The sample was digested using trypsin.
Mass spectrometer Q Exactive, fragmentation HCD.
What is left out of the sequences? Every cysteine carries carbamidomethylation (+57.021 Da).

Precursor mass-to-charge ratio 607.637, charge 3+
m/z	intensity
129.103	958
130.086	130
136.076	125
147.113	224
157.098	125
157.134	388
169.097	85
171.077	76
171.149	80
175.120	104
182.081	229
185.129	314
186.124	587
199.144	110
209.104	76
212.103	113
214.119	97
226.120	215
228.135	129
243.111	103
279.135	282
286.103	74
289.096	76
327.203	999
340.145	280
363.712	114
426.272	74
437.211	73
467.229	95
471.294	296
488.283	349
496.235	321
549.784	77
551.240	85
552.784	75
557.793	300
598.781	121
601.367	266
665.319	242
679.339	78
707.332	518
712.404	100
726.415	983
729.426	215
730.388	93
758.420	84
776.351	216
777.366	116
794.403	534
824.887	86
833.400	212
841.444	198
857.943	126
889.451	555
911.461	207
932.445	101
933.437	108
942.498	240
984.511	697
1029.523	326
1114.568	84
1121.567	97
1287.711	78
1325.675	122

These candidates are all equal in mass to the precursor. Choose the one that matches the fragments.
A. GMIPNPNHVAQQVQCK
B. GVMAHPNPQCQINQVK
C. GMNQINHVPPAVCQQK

GVMAHPNPQCQINQVK, candidate B. b and y ions matched: 1 for A, 12 for B and 2 for C.

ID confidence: high, 99%
Explained peaks: 147.113 [y1+], 488.283 [y4+], 601.367 [y5+], 729.426 [y6+], 889.451 [y7+], 1114.568 [y9+], 557.793 [y9++], 1325.675 [y11+], 157.098 [b2+], 496.235 [b5+], 707.332 [b7+], 932.445 [b9+], 130.086 [y1-NH3+], 712.404 [y6-NH3+], 129.103 [a2+], 679.339 [a7+], 340.145 [int MAH]